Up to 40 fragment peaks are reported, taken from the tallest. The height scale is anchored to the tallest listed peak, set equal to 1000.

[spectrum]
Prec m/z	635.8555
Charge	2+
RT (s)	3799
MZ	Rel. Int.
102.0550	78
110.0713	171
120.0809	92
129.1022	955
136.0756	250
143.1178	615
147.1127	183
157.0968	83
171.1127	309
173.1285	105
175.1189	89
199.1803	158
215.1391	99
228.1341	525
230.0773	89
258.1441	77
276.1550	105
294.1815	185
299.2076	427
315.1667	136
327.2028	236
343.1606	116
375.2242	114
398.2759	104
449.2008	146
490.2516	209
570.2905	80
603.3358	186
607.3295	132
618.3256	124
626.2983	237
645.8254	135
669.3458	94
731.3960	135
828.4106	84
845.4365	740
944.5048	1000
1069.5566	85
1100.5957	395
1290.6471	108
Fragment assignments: 102.0550 -> Imm-E | 129.1022 -> y1-H2O | 143.1178 -> a2 | 147.1127 -> y1 | 157.0968 -> internal GV | 171.1127 -> b2 | 228.1341 -> b3 | 258.1441 -> y2-H2O | 276.1550 -> y2 | 299.2076 -> a4 | 327.2028 -> b4 | 375.2242 -> y3 | 490.2516 -> y4 | 603.3358 -> y5 | 731.3960 -> y6 | 828.4106 -> y7-NH3 | 845.4365 -> y7 | 944.5048 -> y8 | 1100.5957 -> y10
ID: GLGVVNQIDVEK [almost certain, 99%]
Formula: C55H95N15O19
Precursor mass error: +2.8 ppm
Intensity explained: 70%

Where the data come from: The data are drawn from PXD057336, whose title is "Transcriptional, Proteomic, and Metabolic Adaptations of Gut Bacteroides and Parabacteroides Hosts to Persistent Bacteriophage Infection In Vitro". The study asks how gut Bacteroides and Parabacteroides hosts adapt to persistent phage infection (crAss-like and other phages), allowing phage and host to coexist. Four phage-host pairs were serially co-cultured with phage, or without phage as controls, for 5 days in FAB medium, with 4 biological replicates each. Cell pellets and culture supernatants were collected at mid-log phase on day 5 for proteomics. For digestion, trypsin was used. The mass spectrometer used was Orbitrap Exploris 480, with HCD as the fragmentation method.